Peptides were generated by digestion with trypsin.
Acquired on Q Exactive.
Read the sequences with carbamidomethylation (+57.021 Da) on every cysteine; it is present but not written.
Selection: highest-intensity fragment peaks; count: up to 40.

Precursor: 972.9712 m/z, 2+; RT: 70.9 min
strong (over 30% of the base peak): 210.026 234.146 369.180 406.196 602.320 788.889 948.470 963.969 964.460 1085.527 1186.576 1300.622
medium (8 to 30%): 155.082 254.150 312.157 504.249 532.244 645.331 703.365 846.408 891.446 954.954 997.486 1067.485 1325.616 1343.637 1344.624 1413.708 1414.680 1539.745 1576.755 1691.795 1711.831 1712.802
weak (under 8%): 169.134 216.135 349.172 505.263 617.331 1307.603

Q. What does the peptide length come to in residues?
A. A total of 19 residues.

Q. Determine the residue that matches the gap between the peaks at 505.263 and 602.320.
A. Observed difference: 97.057. Matching residue: proline (P). Residue mass: 97.053.

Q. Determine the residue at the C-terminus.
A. That is lysine (K).

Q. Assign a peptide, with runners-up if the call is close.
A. GPVDYINTHGTSTPVGDSK [very strong]

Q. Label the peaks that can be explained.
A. 234.15 = y2, 349.17 = y3, 406.20 = y4, 505.26 = y5, 602.32 = y6, 703.37 = y7, 891.45 = y9, 948.47 = y10, 1085.53 = y11, 1186.58 = y12, 1300.62 = y13, 1413.71 = y14, 1576.76 = y15, 788.89 = y15(2+), 1691.80 = y16, 846.41 = y16(2+), 155.08 = b2, 254.15 = b3, 369.18 = b4, 532.24 = b5, 645.33 = b6, 997.49 = b9, 1343.64 = b13, 1539.75 = b15, 216.14 = y2-H2O, 1325.62 = b13-H2O, 504.25 = a5, 617.33 = a6, 963.97 = parent-H2O(2+), 964.46 = parent-NH3(2+), 312.16 = PVD internal

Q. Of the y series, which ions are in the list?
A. y2, y3, y4, y5, y6, y7, y9, y10, y11, y12, y13, y14, y15 and y16.

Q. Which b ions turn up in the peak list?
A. b2, b3, b4, b5, b6, b9, b13 and b15.